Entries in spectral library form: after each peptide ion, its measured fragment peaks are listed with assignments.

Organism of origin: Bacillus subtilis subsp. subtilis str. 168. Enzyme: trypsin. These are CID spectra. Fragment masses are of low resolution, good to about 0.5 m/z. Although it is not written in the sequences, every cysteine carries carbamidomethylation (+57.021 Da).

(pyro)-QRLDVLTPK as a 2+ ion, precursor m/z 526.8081
226.14   6 "y2-H2O"
244.13   18 "y2"
245.18   2
268.20   3 "b2"
296.17   2
345.33   4 "y3"
395.28   3
405.38   2
409.51   2
413.20   2
431.06   2
444.80   3
445.52   4
458.43   2
464.10   3
476.76   2
483.28   2
496.32   12 "b4"
497.32   4 "b4+i"
498.53   3
503.11   1
504.78   16
505.45   6
506.57   2
508.72   6
509.44   5
510.20   1
511.51   16
515.59   2
516.91   4
518.03   100 "precursor-H2O^2"
518.95   2
539.37   2
553.41   2
557.49   8 "y5"
558.72   4
571.60   2
595.50   3 "b5"
596.56   4
620.57   2
621.72   3
622.48   2
635.03   22
654.73   1
660.17   3
668.69   3
672.27   3
677.44   2
678.79   2
682.75   2
685.78   2
686.60   9
708.48   11 "b6"
709.50   4 "b6+i"
724.41   2
765.54   8
766.55   3
781.56   3 "a7"
785.63   4 "y7"
791.52   17 "b7-H2O"
792.54   5
809.50   28 "b7"
810.47   9 "b7+i"
924.73   2
Confidence: secure

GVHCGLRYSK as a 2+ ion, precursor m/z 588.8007
234.11   2
276.13   13 "b3-H2O"
294.12   9 "b3"
298.06   3
311.19   2
390.66   2
391.26   2
397.30   5 "y3"
426.26   2 "a4"
428.57   2
437.56   3
442.22   3 "y7^2"
446.85   16
454.21   6 "b4"
456.54   2
458.50   2
472.36   5
492.60   2
493.38   5
501.93   20 "y8-H2O^2"
502.87   3
507.06   8
507.78   2
510.92   100 "y8^2"
511.73   2
515.93   17 "b9^2"
524.87   31
534.49   4
535.64   4
536.39   2
543.56   4
553.39   10 "y4"
554.34   3 "y4+i"
560.46   4 "y9^2"
562.26   4
562.98   5
568.23   2
570.68   7
571.48   43
579.67   31 "precursor-H2O^2"
580.40   22
595.39   3
624.30   6 "b6"
666.54   3 "y5"
705.40   3 "y6-H2O"
706.47   2
723.46   23 "y6"
724.43   7 "y6+i"
755.35   4
756.36   2
780.42   7 "b7"
781.46   2 "b7+i"
865.47   4 "y7-H2O"
866.44   5 "y7-NH3"
883.51   34 "y7"
884.50   13 "y7+i"
943.46   5 "b8"
944.57   2 "b8+i"
1012.41   2
1020.66   3 "y8"
1030.51   5 "b9"
1031.56   2 "b9+i"
1048.55   4
1049.68   2
Confidence: secure

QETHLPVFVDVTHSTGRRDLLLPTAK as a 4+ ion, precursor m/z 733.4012
479.26   11 "b4-NH3"
504.52   5
522.18   6
522.79   3
546.93   4
561.03   7
564.35   3
583.71   3
589.26   12 "y16^3"
591.35   6
592.30   11 "b5-NH3 or y10^2"
593.26   3
610.54   13
640.15   3
644.07   7
660.30   12
669.48   12
677.17   5
682.46   3
709.60   5
712.69   3
713.66   7
714.55   5
715.54   3
718.28   12
720.44   40
722.35   3
724.14   9
724.84   100
755.59   4 "y7"
768.93   7
769.71   5
775.17   85 "y21^3"
806.95   4
812.73   25 "y22^3"
813.52   7
833.24   4
834.00   8
858.58   14 "y23^3"
870.53   3 "y8"
883.39   3
891.97   15 "y24^3"
892.65   7
893.85   9
899.86   11
908.56   8
917.17   6
923.28   39
923.97   8
929.20   12
940.85   5
990.06   4 "y18^2"
1026.70   4 "y9"
1043.56   8
1044.58   5
1063.97   7
1064.87   4
1089.61   3
1149.69   3
1156.70   5
1157.72   4
1161.96   12 "y21^2"
1162.85   6
1219.87   3
Confidence: secure

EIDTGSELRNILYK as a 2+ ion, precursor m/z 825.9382
310.25   11 "y2"
557.43   11
558.30   20
600.66   10
614.69   13
645.37   10
647.43   91 "y11^2"
657.58   10
658.66   24
659.47   10
696.42   9
704.85   17 "y12^2"
738.23   9
746.68   10
753.72   15
754.67   10
761.45   30 "y13^2"
767.79   55
768.55   23
772.23   15
773.14   20
781.66   12
783.52   15
784.52   10
789.35   46
790.35   45
791.45   10
794.20   9
795.12   9
798.68   29
799.65   10
801.70   10
803.13   44
804.13   33
806.65   11 "y6"
807.63   52
808.52   18
810.28   19
811.64   20
812.53   9
813.26   21
814.22   10
815.85   27
816.86   100 "precursor-H2O^2"
817.54   9
859.60   9
867.71   12
919.69   11 "y7"
929.94   9
972.31   14
984.77   13
991.97   9
1001.67   14 "b9"
1015.34   10
1024.43   13
1107.80   12
1115.70   24 "b10"
1159.77   9
1160.79   12
1228.60   30 "b11"
1323.82   22 "b12-H2O"
1341.76   51 "b12"
1504.89   25 "b13"
1522.75   9
Confidence: secure

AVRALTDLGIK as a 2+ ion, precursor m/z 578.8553
243.16   1
260.21   3 "y2"
317.19   5 "y3"
327.29   2 "b3"
407.07   2
412.11   2
420.58   2
430.34   80 "y4"
431.38   13 "y4+i"
435.45   2
440.50   2
449.57   1
457.04   2
483.69   1
485.46   4
493.83   2
494.44   2
511.50   3 "b5"
519.39   2
541.45   2
543.04   2
545.40   3 "y5"
552.20   2
556.16   4
557.23   8
560.14   1
561.56   10
565.09   2
566.67   3
567.33   1
569.19   4
569.96   10 "precursor-H2O^2"
570.69   5
612.56   2
646.48   4 "y6"
647.46   2
655.51   2
656.70   2
657.62   3
671.47   5
683.49   3
688.05   1
694.98   2
699.83   2
709.57   2 "b7-H2O"
727.49   100 "b7"
728.47   31 "b7+i"
729.38   2
759.85   2
784.57   2
830.56   5 "y8"
831.61   2 "y8+i"
840.66   8 "b8"
841.62   2 "b8+i"
883.55   1
897.60   27 "b9"
898.59   11 "b9+i"
913.45   5
914.62   1
982.69   7 "a10"
983.77   3
1010.64   26 "b10"
1011.69   11 "b10+i"
1028.76   2
Confidence: secure

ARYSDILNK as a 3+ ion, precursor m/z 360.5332
129.15   2 "y1-H2O"
130.13   4 "y1-NH3"
132.16   2
145.04   4
147.10   4 "y1"
171.18   4
187.48   4
199.19   4
201.18   3
216.12   5
225.56   4
229.13   15
243.17   2 "y2-H2O"
244.21   22 "y4^2"
261.18   15 "y2"
262.22   3
288.20   5
297.22   23 "b5^2"
301.87   4
314.17   2
315.29   2
317.30   3
322.39   3
324.25   3
330.96   7
337.94   3
338.84   5
339.86   95
342.16   16
343.01   8
344.62   15
345.51   4
347.88   3
348.92   14
350.92   15
351.82   9
353.76   49 "b6^2"
374.27   100 "y3"
375.35   10 "y3+i"
387.37   8
396.54   5
401.41   9 "b7-H2O^2"
404.01   3
410.35   9 "b7^2"
432.70   3
439.64   5
475.40   2
476.46   3
478.33   2 "b4"
487.34   14 "y4"
488.45   3 "y4+i"
489.51   2
490.51   3
504.40   13
505.34   3
532.32   2
573.47   3
575.43   8
576.47   3
593.28   37 "b5"
594.31   6 "b5+i"
602.57   3
706.41   6 "b6"
707.53   2 "b6+i"
Confidence: secure